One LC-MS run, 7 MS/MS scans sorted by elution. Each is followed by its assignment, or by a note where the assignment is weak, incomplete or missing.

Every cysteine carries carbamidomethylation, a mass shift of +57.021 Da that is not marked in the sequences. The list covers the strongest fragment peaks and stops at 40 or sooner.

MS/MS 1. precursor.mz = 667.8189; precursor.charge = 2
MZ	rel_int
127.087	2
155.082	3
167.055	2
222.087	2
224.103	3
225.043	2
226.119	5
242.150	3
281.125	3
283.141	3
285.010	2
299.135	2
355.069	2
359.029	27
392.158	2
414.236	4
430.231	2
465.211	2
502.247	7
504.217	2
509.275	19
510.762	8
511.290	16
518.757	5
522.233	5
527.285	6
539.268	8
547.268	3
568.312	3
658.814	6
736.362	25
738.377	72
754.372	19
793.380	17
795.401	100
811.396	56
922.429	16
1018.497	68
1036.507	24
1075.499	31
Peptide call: GPSGPQGP[+15.9949]GGPP[+15.9949]GP[+15.9949]K
Reliability: outside chance, 35%
Alternatives: GPSGP[+15.9949]QGP[+15.9949]GGPP[+15.9949]GPK (outside chance, 15%); GPSGPQGP[+15.9949]GGP[+15.9949]P[+15.9949]GPK (outside chance, 10%); GPSGP[+15.9949]QGP[+15.9949]GGPPGP[+15.9949]K (outside chance, 10%); none of these (outside chance, 30%)
These differ only in where the modification sits.
Fragment annotation for the first candidate: 811.396 = y9, 1036.507 = y11, 754.372 = y8, 922.429 = y10-NH3, 527.285 = y5, 658.814 = precursor-H2O²⁺, 518.757 = y11²⁺, 281.125 = b4-H2O, 242.150 = y2-H2O, 547.268 = y12²⁺, 283.141 = int(GPQ), 155.082 = b2, 224.103 = b3-H2O, 299.135 = b4, 127.087 = a2, 430.231 = y4

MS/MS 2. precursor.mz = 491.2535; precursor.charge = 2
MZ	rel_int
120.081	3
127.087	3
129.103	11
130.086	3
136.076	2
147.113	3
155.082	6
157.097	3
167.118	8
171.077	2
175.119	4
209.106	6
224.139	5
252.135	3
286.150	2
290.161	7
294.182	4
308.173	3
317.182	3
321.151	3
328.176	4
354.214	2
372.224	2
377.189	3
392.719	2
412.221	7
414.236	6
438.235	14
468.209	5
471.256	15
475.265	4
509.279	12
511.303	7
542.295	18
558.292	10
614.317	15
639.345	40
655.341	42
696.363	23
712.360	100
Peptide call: GP[+15.9949]VGPSGPP[+15.9949]GK
Reliability: favoured, 70%
Alternatives: none of these (outside chance, 30%)
Fragment annotation: 712.360 = y8, 655.341 = y7, 471.256 = y5, 129.103 = y1-H2O, 558.292 = y6, 414.236 = y4, 155.082 = int(GP), 328.176 = y7²⁺, 127.087 = int(GP-CO), 252.135 = b3-H2O, 157.097 = int(VG), 147.113 = y1, 317.182 = y3, 130.086 = y1-NH3, 171.077 = b2

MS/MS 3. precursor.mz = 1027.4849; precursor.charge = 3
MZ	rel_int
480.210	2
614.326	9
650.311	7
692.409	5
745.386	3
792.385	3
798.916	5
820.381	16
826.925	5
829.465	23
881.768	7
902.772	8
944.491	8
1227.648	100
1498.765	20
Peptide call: GFP[+15.9949]GPP[+15.9949]GPDGLP[+15.9949]GSM[+15.9949]GPP[+15.9949]GTPSVDHGFLVTR
Reliability: outside chance, 20%
Alternatives: GFP[+15.9949]GP[+15.9949]P[+15.9949]GPDGLP[+15.9949]GSMGPP[+15.9949]GTPSVDHGFLVTR (outside chance, 15%); none of these (favoured, 65%)
These differ only in where the modification sits.
Fragment annotation for the first candidate: 1227.648 = y11, 829.465 = y7, 1498.765 = y14, 614.326 = y11²⁺, 944.491 = y8, 692.409 = y6, 826.925 = y16²⁺, 480.210 = int(PP[+15.9949]GPD)

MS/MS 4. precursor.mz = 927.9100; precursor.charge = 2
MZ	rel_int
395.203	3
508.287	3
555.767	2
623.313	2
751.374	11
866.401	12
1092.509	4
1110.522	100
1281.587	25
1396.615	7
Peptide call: ELDTDGNPFDQDIYGR
Reliability: secure, 99%
Theoretical neutral mass: 1853.8068 Da | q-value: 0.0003
Fragment annotation: 1110.522 = y9, 1281.587 = y11, 866.401 = y7, 751.374 = y6, 1396.615 = y12, 1092.509 = y9-H2O, 508.287 = y4, 395.203 = y3, 623.313 = y5, 555.767 = y9²⁺

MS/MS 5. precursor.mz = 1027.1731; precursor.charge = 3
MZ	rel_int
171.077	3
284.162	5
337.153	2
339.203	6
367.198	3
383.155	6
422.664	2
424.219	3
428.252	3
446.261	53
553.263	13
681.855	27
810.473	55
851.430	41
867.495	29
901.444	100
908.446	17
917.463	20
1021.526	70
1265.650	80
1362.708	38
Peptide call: GIP[+15.9949]GPVGEQGLP[+15.9949]GSP[+15.9949]GPDGPPGPM[+15.9949]GPP[+15.9949]GLP[+15.9949]GLK
Reliability: outside chance, 20%
Alternatives: GIP[+15.9949]GPVGEQGLP[+15.9949]GSP[+15.9949]GPDGPP[+15.9949]GPMGP[+15.9949]P[+15.9949]GLPGLK (outside chance, 15%); none of these (favoured, 65%)
These differ only in where the modification sits.
Fragment annotation for the first candidate: 901.444 = y19²⁺, 1265.650 = y13, 1021.526 = b11, 810.473 = y8, 851.430 = b9, 1362.708 = y14, 867.495 = y9, 681.855 = y14²⁺, 908.446 = b10, 553.263 = int(P[+15.9949]GPVGE), 383.155 = int(P[+15.9949]GPD), 284.162 = b3, 367.198 = int(P[+15.9949]GPV), 171.077 = int(P[+15.9949]G), 424.219 = int(P[+15.9949]GPVG)

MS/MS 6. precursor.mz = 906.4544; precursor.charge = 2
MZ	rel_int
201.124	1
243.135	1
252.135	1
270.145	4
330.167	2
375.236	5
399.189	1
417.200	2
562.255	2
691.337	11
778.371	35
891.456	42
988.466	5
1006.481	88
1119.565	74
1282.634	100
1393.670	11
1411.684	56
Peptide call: LSSLEYLDLSSNN[+0.9840]LSR
Reliability: favoured, 70%
Alternatives: LSSLEYLDLSSN[+0.9840]NLSR (outside chance, 30%)
These differ only in where the modification sits.
Fragment annotation for the first candidate: 1282.634 = y11, 1006.481 = y9, 1119.565 = y10, 1411.684 = y12, 891.456 = y8, 778.371 = y7, 691.337 = y6, 1393.670 = y12-H2O, 988.466 = y9-H2O, 375.236 = y3, 270.145 = b3-H2O, 330.167 = int(SLE), 417.200 = int(SSLE), 201.124 = b2, 243.135 = int(LE)

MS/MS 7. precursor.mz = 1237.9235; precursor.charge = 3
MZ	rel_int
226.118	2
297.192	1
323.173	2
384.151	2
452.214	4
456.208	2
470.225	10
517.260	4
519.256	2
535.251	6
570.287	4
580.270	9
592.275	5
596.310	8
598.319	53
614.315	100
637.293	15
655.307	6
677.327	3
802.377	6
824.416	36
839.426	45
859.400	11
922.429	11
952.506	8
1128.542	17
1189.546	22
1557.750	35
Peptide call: TGDAGPVGP[+15.9949]PGP[+15.9949]PGP[+15.9949]PGPPGPPSAGFDFSFLPQPP[+15.9949]QEK
Reliability: outside chance, 15%
Alternatives: TGDAGPVGPP[+15.9949]GP[+15.9949]PGP[+15.9949]PGPPGPPSAGFDFSFLP[+15.9949]QPPQEK (outside chance, 5%); TGDAGPVGP[+15.9949]PGPP[+15.9949]GP[+15.9949]PGPPGPPSAGFDFSFLP[+15.9949]QPPQEK (outside chance, 5%); TGDAGPVGP[+15.9949]PGP[+15.9949]PGPP[+15.9949]GPPGPPSAGFDFSFLP[+15.9949]QPPQEK (outside chance, 5%); none of these (favoured, 70%)
These differ only in where the modification sits.
Fragment annotation for the first candidate: 614.315 = y5, 839.426 = y7, 1557.750 = y31²⁺, 1189.546 = b14, 1128.542 = y21²⁺, 637.293 = b8-H2O, 922.429 = b11, 580.270 = b7-H2O, 596.310 = y5-H2O, 952.506 = y8, 535.251 = int(P[+15.9949]PGP[+15.9949]PG), 655.307 = b8, 517.260 = y4, 384.151 = b5-H2O, 323.173 = int(PQP), 519.256 = int(PGP[+15.9949]PGP), 226.118 = int(PQ)

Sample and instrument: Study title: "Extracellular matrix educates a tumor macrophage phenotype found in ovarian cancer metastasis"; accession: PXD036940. Organism(s): Homo sapiens. Experimental condition: clinical group: ovarian cancer metastasis; extract: ECM enrichment, urea solubilization, trypsin digest. Protease for the digest: trypsin. The instrument was Q Exactive.